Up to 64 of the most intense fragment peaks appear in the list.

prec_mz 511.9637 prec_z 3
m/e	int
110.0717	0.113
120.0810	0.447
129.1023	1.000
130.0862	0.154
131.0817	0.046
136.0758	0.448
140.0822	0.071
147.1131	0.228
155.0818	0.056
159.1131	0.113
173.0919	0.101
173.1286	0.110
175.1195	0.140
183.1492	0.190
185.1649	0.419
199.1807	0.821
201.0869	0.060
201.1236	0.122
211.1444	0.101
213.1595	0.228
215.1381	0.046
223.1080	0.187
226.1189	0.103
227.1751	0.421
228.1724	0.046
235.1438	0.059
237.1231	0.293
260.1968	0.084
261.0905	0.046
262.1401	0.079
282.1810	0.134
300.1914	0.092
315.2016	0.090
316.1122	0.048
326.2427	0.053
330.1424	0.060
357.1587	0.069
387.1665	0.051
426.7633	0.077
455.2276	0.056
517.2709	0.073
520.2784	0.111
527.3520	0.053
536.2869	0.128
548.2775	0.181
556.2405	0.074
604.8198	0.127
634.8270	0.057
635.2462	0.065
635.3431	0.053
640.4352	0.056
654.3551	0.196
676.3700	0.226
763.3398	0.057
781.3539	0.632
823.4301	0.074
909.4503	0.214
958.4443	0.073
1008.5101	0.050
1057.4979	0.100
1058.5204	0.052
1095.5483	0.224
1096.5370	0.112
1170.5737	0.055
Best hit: IIVLSVKPQMYDK (0.99)
PTMs: none
Molecular formula: C71H120N16O19S
Monoisotopic mass: 1532.8636 Da
Error: +3.7 ppm
Bonds covered: 9 of 12
Residues the ladder does not order: P8-Q9, M10-Y11
Identified fragments:
  129.1023 y1-18
  199.1807 a2
  781.3539 y6
  136.0758 imm Y
  227.1751 b2
  147.1131 y1
  1095.5483 y9
  909.4503 y7
  654.3551 y11^2
  548.2775 y9^2
  130.0862 y1-17
  282.1810 internal VLS-18
  604.8198 y10^2
  300.1914 internal VLS
  315.2016 internal SVK
  262.1401 y2
  556.2405 y4
  357.1587 internal PQM
  635.2462 internal PQMYD
  763.3398 y6-18
  455.2276 y7^2
  326.2427 b3
  1008.5101 y8

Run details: The study covers Anaerostipes caccae and Pseudoramibacter alactolyticus. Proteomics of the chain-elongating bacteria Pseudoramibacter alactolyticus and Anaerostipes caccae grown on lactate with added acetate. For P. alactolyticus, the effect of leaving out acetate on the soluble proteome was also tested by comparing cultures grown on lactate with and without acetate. The sample: material: cells; time: mid-exponential phase. Digestion: trypsin. Measured on Q Exactive (HCD).